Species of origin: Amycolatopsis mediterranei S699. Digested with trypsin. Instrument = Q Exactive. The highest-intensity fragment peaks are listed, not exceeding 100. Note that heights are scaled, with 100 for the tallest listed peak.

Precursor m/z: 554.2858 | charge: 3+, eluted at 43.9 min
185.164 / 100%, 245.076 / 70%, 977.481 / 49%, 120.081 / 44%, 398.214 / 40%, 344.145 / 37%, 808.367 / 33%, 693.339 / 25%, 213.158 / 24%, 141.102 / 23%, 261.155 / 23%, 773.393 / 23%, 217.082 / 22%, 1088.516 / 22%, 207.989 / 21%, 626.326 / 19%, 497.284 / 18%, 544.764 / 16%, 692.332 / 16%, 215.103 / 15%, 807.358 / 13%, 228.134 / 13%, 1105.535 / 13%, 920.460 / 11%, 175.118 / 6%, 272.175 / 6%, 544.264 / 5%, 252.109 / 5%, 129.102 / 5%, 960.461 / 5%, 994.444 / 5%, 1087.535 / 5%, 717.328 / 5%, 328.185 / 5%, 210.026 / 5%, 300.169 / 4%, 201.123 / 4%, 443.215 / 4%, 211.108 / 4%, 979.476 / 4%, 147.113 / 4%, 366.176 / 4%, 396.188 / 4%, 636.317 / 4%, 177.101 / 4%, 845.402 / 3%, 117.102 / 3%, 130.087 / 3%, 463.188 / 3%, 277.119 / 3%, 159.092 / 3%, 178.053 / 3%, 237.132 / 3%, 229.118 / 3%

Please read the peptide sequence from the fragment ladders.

The precursor sits at m/z 554.2858 with charge 3+, so the neutral mass is 1659.836 Da.

y ladder from the C-terminus, baseline water + proton = 19.018:
y1 147.113: +128.095 = K
y2 261.155: +114.042 = N
y3 398.214: +137.059 = H
y4 497.284: +99.070 = V
y5 626.326: +129.042 = E
y6 773.393: +147.067 = F
y7 920.460: +147.067 = F
y8 977.481: +57.021 = G
y9 1105.535: +128.054 = Q
From the final y ion to the full peptide (MH+): 555.31 = unidentified residues

Beginning at a proton (1.007), read the b ions from the N-terminus:
b2 213.158: +212.151 = possibly L/I + V
b3 328.185: +115.027 = D

Across the two ladders, b 328.185 to the complement of y 1105.535: 228.13 = possibly D + L/I, or E + V

Sequence with mass gaps: <gap 212.151>D<gap 228.13>QGFFEVHNK.

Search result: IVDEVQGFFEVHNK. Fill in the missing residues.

- IV: calculated 212.152, observed 212.151
- EV: calculated 228.111, observed 228.13
Whole peptide: calculated 1659.826 Da, measured 1659.836.

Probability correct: 90%
Annotation:
  120.081 immonium F
  129.102 y1-H2O
  130.087 y1-NH3
  147.113 y1
  185.164 a2
  201.123 internal-EV-CO
  211.108 internal-EV-H2O
  213.158 b2
  215.103 internal-VD
  217.082 internal-DE-CO
  228.134 internal-VQ
  229.118 internal-EV
  237.132 internal-VH
  245.076 internal-DE
  252.109 internal-HN
  261.155 y2
  277.119 internal-FE
  328.185 b3
  344.145 internal-VDE
  366.176 internal-EVH
  398.214 y3
  443.215 internal-VDEV
  497.284 y4
  544.264 y9-H2O^2+
  544.764 y9-NH3^2+
  626.326 y5
  692.332 b12-NH3^2+
  773.393 y6
  920.460 y7
  960.461 y8-NH3
  977.481 y8
  1087.535 y9-H2O
  1088.516 y9-NH3
  1105.535 y9